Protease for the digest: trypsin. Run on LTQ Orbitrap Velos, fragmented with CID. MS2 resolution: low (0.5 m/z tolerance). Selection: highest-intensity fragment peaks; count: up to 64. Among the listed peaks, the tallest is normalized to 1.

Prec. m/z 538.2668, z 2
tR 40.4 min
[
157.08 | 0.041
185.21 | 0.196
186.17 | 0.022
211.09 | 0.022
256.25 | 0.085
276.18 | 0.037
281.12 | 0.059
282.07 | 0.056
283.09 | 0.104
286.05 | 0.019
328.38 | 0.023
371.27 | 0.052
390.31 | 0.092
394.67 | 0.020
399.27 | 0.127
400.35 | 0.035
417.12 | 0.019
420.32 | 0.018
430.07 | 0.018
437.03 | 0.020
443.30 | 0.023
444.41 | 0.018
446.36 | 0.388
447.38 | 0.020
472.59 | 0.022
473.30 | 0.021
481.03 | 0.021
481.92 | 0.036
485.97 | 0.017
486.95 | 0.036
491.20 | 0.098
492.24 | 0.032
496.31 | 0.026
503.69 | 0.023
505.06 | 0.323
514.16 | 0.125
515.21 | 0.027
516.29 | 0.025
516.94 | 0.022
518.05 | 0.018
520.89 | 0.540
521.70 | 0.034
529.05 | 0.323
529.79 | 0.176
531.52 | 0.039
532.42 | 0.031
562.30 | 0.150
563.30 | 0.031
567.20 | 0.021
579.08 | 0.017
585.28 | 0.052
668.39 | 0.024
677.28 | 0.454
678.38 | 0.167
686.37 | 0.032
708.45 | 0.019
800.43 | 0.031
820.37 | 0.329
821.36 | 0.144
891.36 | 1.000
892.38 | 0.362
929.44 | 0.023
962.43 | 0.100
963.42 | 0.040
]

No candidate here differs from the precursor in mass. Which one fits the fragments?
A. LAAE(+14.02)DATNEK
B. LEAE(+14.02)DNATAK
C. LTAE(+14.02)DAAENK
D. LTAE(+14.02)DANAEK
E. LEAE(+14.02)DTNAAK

LAAE(+14.02)DATNEK, option A. Count of matched b and y ions: 19 for A, 6 for B, 7 for C, 7 for D and 4 for E.

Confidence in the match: fairly confident
Ion assignments:
y2	276.18
y3	390.31
y4	491.20
y5	562.30
y6	677.28
y7	820.37
y8	891.36
y8^2	446.36
y9	962.43
b2	185.21
b3	256.25
b4	399.27
b5	514.16
b6	585.28
b7	686.37
b8	800.43
b9	929.44
b5-18	496.31
b6-18	567.20
b7-18	668.39
a2	157.08
a4	371.27
p-18^2	529.05
b4 M+1	400.35
y4 M+1	492.24
b5 M+1	515.21
y5 M+1	563.30
y6 M+1	678.38
y7 M+1	821.36
y8 M+1	892.38
y9 M+1	963.42